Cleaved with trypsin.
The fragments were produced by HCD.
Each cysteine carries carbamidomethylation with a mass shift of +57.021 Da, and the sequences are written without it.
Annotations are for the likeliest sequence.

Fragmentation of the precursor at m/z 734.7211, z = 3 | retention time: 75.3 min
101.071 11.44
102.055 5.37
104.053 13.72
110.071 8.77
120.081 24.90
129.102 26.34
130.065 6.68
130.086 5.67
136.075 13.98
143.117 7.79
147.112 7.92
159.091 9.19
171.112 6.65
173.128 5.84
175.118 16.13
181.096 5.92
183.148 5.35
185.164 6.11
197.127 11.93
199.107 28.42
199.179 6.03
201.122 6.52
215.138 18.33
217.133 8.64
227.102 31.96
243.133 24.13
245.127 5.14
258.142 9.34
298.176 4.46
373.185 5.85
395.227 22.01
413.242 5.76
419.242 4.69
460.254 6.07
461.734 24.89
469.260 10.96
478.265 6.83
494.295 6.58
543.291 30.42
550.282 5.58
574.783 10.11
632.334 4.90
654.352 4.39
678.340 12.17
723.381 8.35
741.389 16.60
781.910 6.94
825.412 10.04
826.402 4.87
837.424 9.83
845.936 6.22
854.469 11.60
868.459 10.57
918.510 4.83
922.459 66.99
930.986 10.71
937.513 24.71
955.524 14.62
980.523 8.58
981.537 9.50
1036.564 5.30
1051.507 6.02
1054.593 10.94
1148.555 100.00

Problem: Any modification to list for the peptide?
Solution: None.

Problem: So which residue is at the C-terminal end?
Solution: Arginine [R].

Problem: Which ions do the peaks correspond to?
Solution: 175.118 y1, 419.242 y3, 550.282 y4, 678.340 y5, 825.412 y6, 922.459 y7, 461.734 y7++, 1051.507 y8, 1148.555 y9, 574.783 y9++, 781.910 y13++, 258.142 b2, 543.291 b4, 741.389 b6, 854.469 b7, 955.524 b8, 478.265 b8++, 1054.593 b9, 723.381 b6-H2O, 937.513 b8-H2O, 469.260 b8-H2O++, 632.334 b11-NH3++, 171.112 int PT-CO, 173.128 int TV-CO, 181.096 int PT-H2O, 197.127 int VP, 199.107 int PT, 201.122 int TV, 215.138 int TI, 217.133 int PF-CO, 227.102 int PE, 245.127 int PF, 298.176 int VPT, 373.185 int PFQ, 101.071 Q immonium, 102.055 E immonium, 104.053 M immonium, 120.081 F immonium, 159.091 W immonium

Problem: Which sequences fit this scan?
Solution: KEWVPTITVPEPFQMMIR (prob. 99%)